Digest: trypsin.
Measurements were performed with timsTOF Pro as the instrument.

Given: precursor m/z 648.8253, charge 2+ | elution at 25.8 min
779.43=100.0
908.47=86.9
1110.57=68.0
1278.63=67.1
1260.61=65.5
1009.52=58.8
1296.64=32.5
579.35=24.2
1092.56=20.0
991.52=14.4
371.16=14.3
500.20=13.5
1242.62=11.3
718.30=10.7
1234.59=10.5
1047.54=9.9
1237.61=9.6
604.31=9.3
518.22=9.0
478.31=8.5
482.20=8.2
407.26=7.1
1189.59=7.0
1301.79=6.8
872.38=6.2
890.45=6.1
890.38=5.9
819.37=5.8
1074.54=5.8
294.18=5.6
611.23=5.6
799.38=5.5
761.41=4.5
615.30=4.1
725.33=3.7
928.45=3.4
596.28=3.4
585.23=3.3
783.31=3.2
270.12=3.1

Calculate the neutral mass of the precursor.
1295.636 Da, which is the difference m/z − 1.00728 multiplied by 2.

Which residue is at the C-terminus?
Lysine (K).

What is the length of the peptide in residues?
Length: 12 residues.

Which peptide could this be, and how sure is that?
1. ADTTEEATALFK, probability 99%

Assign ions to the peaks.
- y2 +FK, 294.18
- y3 +L, 407.26
- y4 +A, 478.31
- y5 +T, 579.35
- y7 +EA, 779.43
- y8 +E, 908.47
- y9 +T, 1009.52
- y10 +T, 1110.57
- b5, 518.22
- b7 +EA, 718.30
- b9 +TA, 890.38
- y7-H2O, 761.41
- y8-H2O, 890.45
- y9-H2O, 991.52
- y10-H2O, 1092.56
- y11-H2O(2+), 604.31
- b4-H2O, 371.16
- b5-H2O, 500.20
- b9-H2O, 872.38
- p, 1296.64

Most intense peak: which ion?
The signal at m/z 779.43 is annotated y7: the last 7 residues (EATALFK), charge 1+.

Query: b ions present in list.
b5, b7 and b9.

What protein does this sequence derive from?
SMP-30/Gluconolactonase/LRE-like region domain-containing protein (L916_07903, W2J3P6), residues 64 to 75 (other genes whose proteins hold it: 4).